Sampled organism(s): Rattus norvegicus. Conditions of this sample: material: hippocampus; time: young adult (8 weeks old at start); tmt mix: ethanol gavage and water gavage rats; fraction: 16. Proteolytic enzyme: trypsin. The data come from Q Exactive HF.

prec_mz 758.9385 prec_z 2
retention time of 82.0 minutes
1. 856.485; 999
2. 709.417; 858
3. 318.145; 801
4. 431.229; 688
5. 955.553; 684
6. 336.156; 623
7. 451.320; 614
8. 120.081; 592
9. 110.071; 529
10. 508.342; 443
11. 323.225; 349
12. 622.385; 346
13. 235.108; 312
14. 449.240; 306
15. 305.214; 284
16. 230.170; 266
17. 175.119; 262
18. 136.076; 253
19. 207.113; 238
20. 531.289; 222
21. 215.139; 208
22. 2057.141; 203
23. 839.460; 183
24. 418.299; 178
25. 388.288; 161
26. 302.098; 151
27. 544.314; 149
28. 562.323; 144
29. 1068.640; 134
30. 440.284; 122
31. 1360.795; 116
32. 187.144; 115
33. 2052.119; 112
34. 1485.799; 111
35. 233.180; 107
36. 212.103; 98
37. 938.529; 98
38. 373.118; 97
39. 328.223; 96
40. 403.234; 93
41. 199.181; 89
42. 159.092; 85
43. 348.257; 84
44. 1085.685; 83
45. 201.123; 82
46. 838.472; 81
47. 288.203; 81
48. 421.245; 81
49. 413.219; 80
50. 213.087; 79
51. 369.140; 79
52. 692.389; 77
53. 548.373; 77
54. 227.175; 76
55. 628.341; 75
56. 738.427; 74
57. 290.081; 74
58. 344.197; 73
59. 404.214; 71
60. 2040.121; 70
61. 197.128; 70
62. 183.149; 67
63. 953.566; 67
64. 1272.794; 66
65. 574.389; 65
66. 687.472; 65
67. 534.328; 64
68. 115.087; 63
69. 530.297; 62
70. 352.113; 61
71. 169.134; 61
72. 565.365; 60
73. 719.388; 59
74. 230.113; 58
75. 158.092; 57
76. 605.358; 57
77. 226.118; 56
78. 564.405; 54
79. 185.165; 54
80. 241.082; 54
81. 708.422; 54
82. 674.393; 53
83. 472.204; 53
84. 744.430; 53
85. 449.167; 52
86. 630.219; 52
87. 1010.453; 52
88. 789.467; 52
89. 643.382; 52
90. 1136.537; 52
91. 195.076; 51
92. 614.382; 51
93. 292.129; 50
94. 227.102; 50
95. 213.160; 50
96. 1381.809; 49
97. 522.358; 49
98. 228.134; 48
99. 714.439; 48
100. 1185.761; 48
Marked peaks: 451.320 [y1 +K[TMTpro]], 508.342 [y2 +G], 622.385 [y3 +N], 709.417 [y4 +S], 856.485 [y5 +F], 955.553 [y6 +V], 1068.640 [y7 +I], 235.108 [b2 +SF], 336.156 [b3 +T], 449.240 [b4 +L], 562.323 [b5 +I], 605.358 [y3-NH3], 692.389 [y4-NH3], 838.472 [y5-H2O], 839.460 [y5-NH3], 938.529 [y6-NH3], 318.145 [b3-H2O], 431.229 [b4-H2O], 544.314 [b5-H2O], 643.382 [b6-H2O], 207.113 [a2], 421.245 [a4], 534.328 [a5], 185.165 [int. IV-CO], 187.144 [int. TL-CO], 197.128 [int. TL-H2O], 199.181 [int. LI-CO], 213.160 [int. IV], 215.139 [int. TL], 227.175 [int. LI], 328.223 [int. TLI], 120.081 [imm(F)], 305.214 [cleaved tag]
Potential peptides:
1. SFTLIVFSNGK[TMTpro] (confident)
Modified residues: a TMTpro tag on K11
Mass error: +0.2 ppm
Bond coverage: 9 of 10
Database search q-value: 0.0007
Protein: Palmitoyl thioesterase CPT1C (Cpt1c, F1LN46)
Residues: 452-462
Precursor neutral mass: 1515.862 Da